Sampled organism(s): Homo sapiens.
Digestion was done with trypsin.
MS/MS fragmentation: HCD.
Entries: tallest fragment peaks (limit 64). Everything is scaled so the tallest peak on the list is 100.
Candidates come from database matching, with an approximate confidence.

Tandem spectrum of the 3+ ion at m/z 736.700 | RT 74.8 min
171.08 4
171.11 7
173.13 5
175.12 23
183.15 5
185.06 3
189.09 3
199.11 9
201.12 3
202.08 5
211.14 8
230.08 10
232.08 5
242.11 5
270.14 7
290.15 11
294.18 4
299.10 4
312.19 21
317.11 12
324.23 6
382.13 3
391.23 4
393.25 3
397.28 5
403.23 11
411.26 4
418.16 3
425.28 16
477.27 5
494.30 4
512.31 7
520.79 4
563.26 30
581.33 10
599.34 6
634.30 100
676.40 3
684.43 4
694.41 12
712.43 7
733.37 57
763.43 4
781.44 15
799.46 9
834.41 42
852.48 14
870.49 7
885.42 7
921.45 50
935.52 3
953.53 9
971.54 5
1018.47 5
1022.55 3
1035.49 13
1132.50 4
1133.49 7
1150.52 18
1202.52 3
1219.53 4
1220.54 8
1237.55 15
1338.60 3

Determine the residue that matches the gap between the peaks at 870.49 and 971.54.
The difference is 101.05, which corresponds to threonine (T), residue mass 101.05.

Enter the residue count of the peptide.
Its length is 21 residues.

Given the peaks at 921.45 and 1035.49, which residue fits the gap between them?
The residue matching the gap of 114.04 is asparagine (N), residue mass 114.04.

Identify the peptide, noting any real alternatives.
1. TPLLSSLSATSN[+0.9840]NSTVAC[+57.0215]IDR, 98%

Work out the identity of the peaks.
internal TS-18 at 171.08, a2 at 171.11, internal LS-28 at 173.13, y1 at 175.12, internal PL-28 at 183.15, internal TS at 189.09, b2 at 199.11, internal LS at 201.12, internal NS at 202.08, internal PL at 211.14, internal N[+0.9840]N at 230.08, internal AC[+57.0215] at 232.08, y2 at 290.15, b3-18 at 294.18, internal SN[+0.9840]N-18 at 299.10, b3 at 312.19, internal SN[+0.9840]N at 317.11, internal PLL at 324.23, a4 at 397.28, y3 at 403.23, internal PLLS at 411.26, internal TSN[+0.9840]N at 418.16, b4 at 425.28, b5-18 at 494.30, b5 at 512.31, y4 at 563.26, b6-18 at 581.33, b6 at 599.34, y5 at 634.30, a7 at 684.43, b7-18 at 694.41, b7 at 712.43, y6 at 733.37, b8-18 at 781.44, b8 at 799.46, y7 at 834.41, b9-18 at 852.48, b9 at 870.49, y8 at 921.45, b10-18 at 953.53, b10 at 971.54, y9-17 at 1018.47, y9 at 1035.49, y10-18 at 1132.50, y10-17 at 1133.49, y10 at 1150.52, y11-18 at 1219.53, y11 at 1237.55, y12 at 1338.60

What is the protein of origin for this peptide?
Epidermal growth factor receptor (EGFR, P00533), residues 1032 to 1052.

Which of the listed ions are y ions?
y1, y2, y3, y4, y5, y6, y7, y8, y9, y10, y11 and y12.

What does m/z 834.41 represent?
Peak m/z 834.41 -> y7: the last 7 residues (TVACIDR), charge 1+.

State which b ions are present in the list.
b2, b3, b4, b5, b6, b7, b8, b9 and b10.